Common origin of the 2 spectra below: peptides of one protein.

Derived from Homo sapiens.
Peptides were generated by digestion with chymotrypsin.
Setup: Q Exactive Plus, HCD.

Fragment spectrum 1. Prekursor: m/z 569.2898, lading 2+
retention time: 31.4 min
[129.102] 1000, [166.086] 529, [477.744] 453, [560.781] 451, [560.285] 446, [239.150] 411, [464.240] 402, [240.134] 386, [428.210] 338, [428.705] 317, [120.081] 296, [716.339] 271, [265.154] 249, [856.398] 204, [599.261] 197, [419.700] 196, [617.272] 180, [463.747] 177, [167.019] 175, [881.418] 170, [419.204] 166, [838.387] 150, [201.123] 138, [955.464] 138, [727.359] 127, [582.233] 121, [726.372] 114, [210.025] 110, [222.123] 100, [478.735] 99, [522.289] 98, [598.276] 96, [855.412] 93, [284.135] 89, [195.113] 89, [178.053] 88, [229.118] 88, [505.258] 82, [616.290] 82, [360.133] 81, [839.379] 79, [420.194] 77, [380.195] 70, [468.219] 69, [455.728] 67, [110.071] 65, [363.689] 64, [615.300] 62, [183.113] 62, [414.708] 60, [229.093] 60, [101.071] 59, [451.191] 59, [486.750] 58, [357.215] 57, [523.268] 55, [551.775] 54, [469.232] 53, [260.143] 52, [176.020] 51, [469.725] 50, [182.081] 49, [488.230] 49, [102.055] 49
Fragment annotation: 101.071 (a1); 102.055 (imm. E); 120.081 (imm. F); 166.086 (y1); 201.123 (EV-CO internal); 229.093 (GGN internal); 229.118 (EV internal); 239.150 (b2-H2O); 240.134 (b2-NH3); 260.143 (MK internal); 265.154 (y2); 357.215 (KEV internal); 360.133 (GGNM internal); 363.689 (b7-H2O²⁺); 428.210 (b8-H2O²⁺); 428.705 (b8-NH3²⁺); 468.219 (b5-NH3); 477.744 (b9-H2O²⁺); 486.750 (b9²⁺); 505.258 (y9²⁺); 522.289 (y4); 560.285 (prec-H2O²⁺); 560.781 (prec-NH3²⁺); 598.276 (b6-H2O); 599.261 (b6-NH3); 616.290 (b6); 726.372 (b7-H2O); 727.359 (b7-NH3); 855.412 (b8-H2O); 856.398 (b8-NH3); 881.418 (y8); 955.464 (b9-NH3)
Top candidate: QKGGNMKEVF
Reliability: 0.99

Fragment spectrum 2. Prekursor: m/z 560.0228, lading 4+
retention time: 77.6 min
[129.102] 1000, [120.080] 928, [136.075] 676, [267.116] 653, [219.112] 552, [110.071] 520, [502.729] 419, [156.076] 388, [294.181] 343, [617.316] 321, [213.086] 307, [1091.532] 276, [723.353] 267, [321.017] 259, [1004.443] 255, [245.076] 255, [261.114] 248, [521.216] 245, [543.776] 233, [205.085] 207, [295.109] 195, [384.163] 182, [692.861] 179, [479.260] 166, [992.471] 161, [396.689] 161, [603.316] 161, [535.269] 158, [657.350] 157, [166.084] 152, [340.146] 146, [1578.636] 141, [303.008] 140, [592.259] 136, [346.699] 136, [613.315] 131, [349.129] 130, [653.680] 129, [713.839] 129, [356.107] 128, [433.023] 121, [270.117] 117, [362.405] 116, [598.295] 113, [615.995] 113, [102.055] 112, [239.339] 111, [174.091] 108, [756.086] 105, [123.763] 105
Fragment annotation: 102.055 (imm. E); 110.071 (imm. H); 120.080 (imm. F); 156.076 (y1); 213.086 (PD internal); 245.076 (ED internal); 261.114 (y4²⁺); 270.117 (y2); 340.146 (y6²⁺); 384.163 (y3); 396.689 (y7²⁺); 479.260 (b8²⁺); 502.729 (y9²⁺); 521.216 (y4); 535.269 (b9-NH3²⁺); 543.776 (b9²⁺); 592.259 (y5); 617.316 (b10²⁺); 723.353 (b12²⁺); 1004.443 (y9); 1578.636 (y14-NH3)
Top candidate: KLRFPAEDEFPDLSAHNNH
Reliability: 0.99

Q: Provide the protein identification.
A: Creatine kinase B-type (CKB, P12277).

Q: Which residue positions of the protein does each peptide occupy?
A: KLRFPAEDEFPDLSAHNNH (11-29), QKGGNMKEVF (241-250).

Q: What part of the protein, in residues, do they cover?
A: Coverage: 29 of 381 residues, 8%.